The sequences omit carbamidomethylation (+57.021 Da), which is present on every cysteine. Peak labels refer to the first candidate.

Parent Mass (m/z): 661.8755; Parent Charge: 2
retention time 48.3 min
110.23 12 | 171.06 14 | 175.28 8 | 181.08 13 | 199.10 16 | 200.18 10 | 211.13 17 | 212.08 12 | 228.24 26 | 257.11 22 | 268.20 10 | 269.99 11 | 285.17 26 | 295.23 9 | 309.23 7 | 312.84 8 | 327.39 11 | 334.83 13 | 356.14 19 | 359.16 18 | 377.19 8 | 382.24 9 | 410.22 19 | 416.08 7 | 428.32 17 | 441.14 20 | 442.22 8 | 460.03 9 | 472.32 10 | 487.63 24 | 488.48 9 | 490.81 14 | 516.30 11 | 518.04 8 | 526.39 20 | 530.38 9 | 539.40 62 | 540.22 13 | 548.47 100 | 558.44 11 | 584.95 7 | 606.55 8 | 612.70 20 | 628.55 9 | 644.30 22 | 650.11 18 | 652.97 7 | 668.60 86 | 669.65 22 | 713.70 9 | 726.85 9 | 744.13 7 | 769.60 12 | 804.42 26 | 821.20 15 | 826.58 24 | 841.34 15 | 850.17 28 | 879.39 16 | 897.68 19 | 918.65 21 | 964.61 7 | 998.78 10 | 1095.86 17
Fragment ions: 175.28 y1 +R, 359.16 y3 +PS, 472.32 y4 +L, 668.60 y6 +PV, 334.83 y6(2+), 769.60 y7 +T, 826.58 y8 +G, 897.68 y9 +A, 998.78 y10 +T, 1095.86 y11 +P, 548.47 y11(2+), 228.24 b2 +IN, 964.61 b10, 539.40 y11-18(2+), 211.13 b2-17, 652.97 parent-18(2+), 669.65 y6 iso1
Match: INPTAGTPVLPSR (0.99)
Mods: none | Chemical formula: C58H99N17O18 | Calculated mass: 1321.7354 Da | Error: +0.8 ppm | Bonds covered: 9 of 12 | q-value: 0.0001 | Residues whose order the peaks leave open: I1-N2, P8-V9, P11-S12

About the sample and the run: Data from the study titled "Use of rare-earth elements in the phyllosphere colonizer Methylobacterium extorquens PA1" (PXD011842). Sampled organism(s): Methylorubrum extorquens PA1. Sample details: strain: PA1; material: bacterial cells. The sample was digested using trypsin. These are HCD spectra acquired on Orbitrap Fusion. Fragment masses are of low resolution, good to about 0.5 m/z.